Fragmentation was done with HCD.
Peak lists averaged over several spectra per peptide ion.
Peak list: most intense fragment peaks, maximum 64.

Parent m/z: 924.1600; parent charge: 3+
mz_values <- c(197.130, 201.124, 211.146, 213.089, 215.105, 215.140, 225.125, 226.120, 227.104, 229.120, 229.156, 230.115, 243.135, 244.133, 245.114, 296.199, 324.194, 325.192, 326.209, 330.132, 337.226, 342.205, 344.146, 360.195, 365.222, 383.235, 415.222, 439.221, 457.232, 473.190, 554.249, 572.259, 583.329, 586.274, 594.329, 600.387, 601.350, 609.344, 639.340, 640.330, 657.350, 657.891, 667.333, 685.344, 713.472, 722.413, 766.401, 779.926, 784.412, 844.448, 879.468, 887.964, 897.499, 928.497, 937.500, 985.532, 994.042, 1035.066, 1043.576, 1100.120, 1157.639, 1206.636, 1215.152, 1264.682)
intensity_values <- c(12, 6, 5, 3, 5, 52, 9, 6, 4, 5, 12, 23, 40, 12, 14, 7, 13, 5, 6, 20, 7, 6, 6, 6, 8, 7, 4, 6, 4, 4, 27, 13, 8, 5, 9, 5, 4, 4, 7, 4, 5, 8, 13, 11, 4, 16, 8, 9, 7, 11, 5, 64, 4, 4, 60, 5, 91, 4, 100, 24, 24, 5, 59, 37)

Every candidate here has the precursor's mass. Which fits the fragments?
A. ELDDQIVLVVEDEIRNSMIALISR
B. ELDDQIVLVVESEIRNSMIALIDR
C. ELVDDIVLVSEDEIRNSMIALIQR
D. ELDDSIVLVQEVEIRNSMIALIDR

ELVDDIVLVSEDEIRNSMIALIQR, candidate C. How many b and y ions does each candidate match? 3 for A, 3 for B, 22 for C and 3 for D.

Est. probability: 0.99
Ions assigned: 201.12 internal DI-CO | 215.11 internal VD | 215.14 a2+ | 225.13 b2-H2O+ | 229.12 internal DI | 243.14 b2+ | 324.19 b3-H2O+ | 325.19 b3-H2O+ isotope | 330.13 internal VDD | 342.21 b3+ | 344.15 internal DDI | 439.22 b4-H2O+ | 457.23 b4+ | 554.25 b5-H2O+ | 572.26 b5+ | 600.39 y5+ | 601.35 y10++ | 657.35 a6+ | 657.89 y11++ | 667.33 b6-H2O+ | 685.34 b6+ | 713.47 y6+ | 722.41 y12++ | 766.40 b7-H2O+ | 779.93 y13++ | 784.41 b7+ | 844.45 y14++ | 887.96 y15++ | 897.50 b8+ | 928.50 y16-H2O++ | 937.50 y16++ | 985.53 y17-NH3++ | 994.04 y17++ | 1035.07 y18-NH3++ | 1043.58 y18++ | 1100.12 y19++ | 1157.64 y20++ | 1206.64 y21-NH3++ | 1215.15 y21++ | 1264.68 y22++